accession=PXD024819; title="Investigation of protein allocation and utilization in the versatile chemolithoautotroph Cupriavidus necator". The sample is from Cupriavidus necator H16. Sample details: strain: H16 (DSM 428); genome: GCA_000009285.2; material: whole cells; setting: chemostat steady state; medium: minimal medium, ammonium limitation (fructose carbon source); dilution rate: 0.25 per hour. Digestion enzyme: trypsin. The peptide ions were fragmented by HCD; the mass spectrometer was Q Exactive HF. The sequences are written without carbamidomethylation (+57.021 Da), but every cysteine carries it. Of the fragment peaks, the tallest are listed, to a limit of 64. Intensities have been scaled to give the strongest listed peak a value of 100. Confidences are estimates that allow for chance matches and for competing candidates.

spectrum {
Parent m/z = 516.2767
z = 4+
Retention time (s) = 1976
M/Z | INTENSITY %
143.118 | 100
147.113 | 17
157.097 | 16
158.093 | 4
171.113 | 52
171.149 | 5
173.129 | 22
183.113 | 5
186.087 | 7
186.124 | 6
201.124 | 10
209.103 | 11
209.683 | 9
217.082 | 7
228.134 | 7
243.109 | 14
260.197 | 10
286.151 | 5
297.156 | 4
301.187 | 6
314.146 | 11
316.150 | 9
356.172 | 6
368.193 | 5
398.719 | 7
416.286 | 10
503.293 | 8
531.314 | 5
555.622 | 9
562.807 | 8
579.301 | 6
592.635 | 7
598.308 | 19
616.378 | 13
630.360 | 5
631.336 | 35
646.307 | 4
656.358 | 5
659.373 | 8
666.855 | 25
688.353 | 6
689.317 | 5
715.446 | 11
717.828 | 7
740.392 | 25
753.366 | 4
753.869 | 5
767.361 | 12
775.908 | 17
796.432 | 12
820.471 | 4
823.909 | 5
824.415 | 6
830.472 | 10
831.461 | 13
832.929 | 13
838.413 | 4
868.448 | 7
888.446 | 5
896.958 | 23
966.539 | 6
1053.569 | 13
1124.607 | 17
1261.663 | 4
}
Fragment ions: y1 (147.113), y2 (260.197), y4 (416.286), y5 (531.314), y6 (659.373), y7 (796.432), y7^2 (398.719), y9 (966.539), y10 (1053.569), y11 (1124.607), y11^2 (562.807), y12 (1261.663), y12^2 (631.336), y13^2 (666.855), y14^2 (740.392), y15^2 (775.908), y16^2 (832.929), y16^3 (555.622), y17^2 (868.448), y17^3 (579.301), y18^2 (896.958), y18^3 (598.308), b2 (171.113), b17^2 (823.909), y16-17^2 (824.415), y18-17^2 (888.446), a2 (143.118), internal-VG (157.097), internal-AN-28 (158.093), internal-AN (186.087), internal-AH (209.103), internal-VGA (228.134), internal-GAN (243.109), internal-GANA (314.146), internal-FAH (356.172)
Likeliest peptide: AVVGANAFAHASGIHQDGVLK, probability 99%
Mods: none; Molecular formula: C91H144N28O27; Calculated monoisotopic mass: 2061.0756 Da; Bond coverage: 17 of 20; Source protein: 2-isopropylmalate synthase (leuA, Q0KCT8); Protein's organism: Cupriavidus necator